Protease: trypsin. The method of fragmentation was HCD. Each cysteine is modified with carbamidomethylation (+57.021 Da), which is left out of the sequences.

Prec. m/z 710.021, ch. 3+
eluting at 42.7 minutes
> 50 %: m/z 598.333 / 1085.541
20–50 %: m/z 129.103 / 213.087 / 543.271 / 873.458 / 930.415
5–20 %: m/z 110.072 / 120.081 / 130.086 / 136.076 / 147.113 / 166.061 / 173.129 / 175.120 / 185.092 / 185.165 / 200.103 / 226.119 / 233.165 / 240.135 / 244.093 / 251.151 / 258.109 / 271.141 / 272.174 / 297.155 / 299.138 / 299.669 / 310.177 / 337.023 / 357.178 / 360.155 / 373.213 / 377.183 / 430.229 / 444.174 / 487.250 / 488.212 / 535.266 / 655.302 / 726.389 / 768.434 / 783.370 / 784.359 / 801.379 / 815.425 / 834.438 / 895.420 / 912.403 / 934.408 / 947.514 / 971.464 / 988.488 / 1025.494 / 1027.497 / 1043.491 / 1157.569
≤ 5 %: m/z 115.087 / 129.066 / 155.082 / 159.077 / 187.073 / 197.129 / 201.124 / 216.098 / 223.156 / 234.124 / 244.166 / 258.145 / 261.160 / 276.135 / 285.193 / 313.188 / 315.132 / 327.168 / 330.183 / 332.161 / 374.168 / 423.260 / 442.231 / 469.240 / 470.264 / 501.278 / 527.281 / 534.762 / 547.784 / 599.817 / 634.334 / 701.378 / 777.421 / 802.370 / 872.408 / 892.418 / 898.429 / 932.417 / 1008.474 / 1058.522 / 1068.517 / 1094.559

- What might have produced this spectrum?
  TGSQLGEQELPDFQPQTPR
Assignment confidence: 99%

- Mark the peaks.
  * 598.333 = y5
* 1085.541 = y9
* 543.271 = y9^2+
* 213.087 = PD internal
* 930.415 = b9
* 873.458 = y7
* 120.081 = imm F
* 488.212 = PDFQ internal
* 726.389 = y6
* 272.174 = y2
* 988.488 = y8
* 299.669 = y5^2+
* 971.464 = y8-NH3
* 1043.491 = b10
* 360.155 = PDF internal
* 487.250 = b5
* 912.403 = b9-H2O
* 258.109 = EQ internal
* 801.379 = b8
* 175.120 = y1
* 1025.494 = b10-H2O
* 444.174 = GEQE internal
* 185.092 = PD-CO internal
* 783.370 = b8-H2O
* 226.119 = QP internal
* 784.359 = b8-NH3
* 655.302 = b7-H2O
* 535.266 = y9-NH3^2+ M+1
* 1068.517 = y9-NH3
* 216.098 = SQ internal
* 374.168 = b4
* 501.278 = y4
* 469.240 = b5-H2O
* 276.135 = FQ internal
* 159.077 = b2
* 534.762 = y9-NH3^2+
* 187.073 = GE internal
* 599.817 = y10^2+
* 327.168 = PQT internal
* 315.132 = GEQ internal

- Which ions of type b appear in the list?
  b2, b4, b5, b8, b9 and b10.

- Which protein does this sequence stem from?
  Zinc finger protein 174 (ZNF174, Q15697), residues 149 to 167.

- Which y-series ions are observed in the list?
  y1, y2, y4, y5, y6, y7, y8, y9 and y10.

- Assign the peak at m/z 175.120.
  For m/z 175.120, the assignment is y1: the last residue (R), charge 1+.